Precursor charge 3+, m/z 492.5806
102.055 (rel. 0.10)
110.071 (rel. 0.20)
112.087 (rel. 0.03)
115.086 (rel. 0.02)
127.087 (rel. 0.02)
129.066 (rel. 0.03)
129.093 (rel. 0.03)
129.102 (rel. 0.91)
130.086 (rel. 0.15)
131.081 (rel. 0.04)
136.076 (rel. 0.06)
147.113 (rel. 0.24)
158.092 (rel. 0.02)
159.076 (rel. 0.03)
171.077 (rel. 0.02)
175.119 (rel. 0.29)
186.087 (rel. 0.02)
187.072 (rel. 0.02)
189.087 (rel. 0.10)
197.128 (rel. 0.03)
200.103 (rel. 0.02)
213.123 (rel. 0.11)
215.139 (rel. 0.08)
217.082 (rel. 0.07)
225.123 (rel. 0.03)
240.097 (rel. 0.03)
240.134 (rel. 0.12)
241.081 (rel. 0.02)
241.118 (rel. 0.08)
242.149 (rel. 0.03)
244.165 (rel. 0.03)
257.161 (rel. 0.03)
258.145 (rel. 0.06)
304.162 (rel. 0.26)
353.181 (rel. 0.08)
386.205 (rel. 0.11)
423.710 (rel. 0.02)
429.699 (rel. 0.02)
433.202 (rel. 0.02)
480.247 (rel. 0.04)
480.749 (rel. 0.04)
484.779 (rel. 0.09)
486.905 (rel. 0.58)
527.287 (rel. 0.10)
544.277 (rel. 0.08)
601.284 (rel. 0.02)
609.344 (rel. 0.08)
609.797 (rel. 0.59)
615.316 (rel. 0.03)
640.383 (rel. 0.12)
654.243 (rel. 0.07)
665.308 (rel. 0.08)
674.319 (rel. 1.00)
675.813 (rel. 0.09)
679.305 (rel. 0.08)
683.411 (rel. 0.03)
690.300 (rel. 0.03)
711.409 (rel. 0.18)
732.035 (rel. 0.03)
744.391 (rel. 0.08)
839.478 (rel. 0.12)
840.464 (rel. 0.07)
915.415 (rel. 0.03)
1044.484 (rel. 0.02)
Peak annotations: 175.119 -> y1 +R | 304.162 -> y2 +E | 433.202 -> y3 +E | 690.300 -> y5 +QE | 423.710 -> y6(2+) +R | 480.247 -> y7(2+) +L | 544.277 -> y8(2+) +Q | 609.797 -> y9(2+) +M | 674.319 -> y10(2+) +E | 258.145 -> b2 +KE | 158.092 -> y1-NH3 | 601.284 -> y9-NH3(2+) | 665.308 -> y10-H2O(2+) | 240.134 -> b2-H2O | 241.118 -> b2-NH3 | 486.905 -> parent-NH3(3+) | 242.149 -> int. QL | 102.055 -> imm. E | 112.087 -> imm. R-NH3 | 480.749 -> y7(2+) iso1
Proposed peptide: KEMQLRQEEER
Confidence: 0.99
Modifications: none
Molecular formula: C59H102N20O22S
Calculated monoisotopic mass: 1474.7198 Da
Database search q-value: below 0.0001

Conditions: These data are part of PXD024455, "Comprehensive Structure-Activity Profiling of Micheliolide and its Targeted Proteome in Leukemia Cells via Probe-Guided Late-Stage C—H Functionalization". Species: Homo sapiens. Conditions of this sample: strain: M9-ENL1; material: cell lysate; extract: neutravidin pull-down with biotinylated micheliolide probe. The peptides result from digestion with trypsin. The instrument in this experiment was Q Exactive Plus; ions were fragmented by HCD.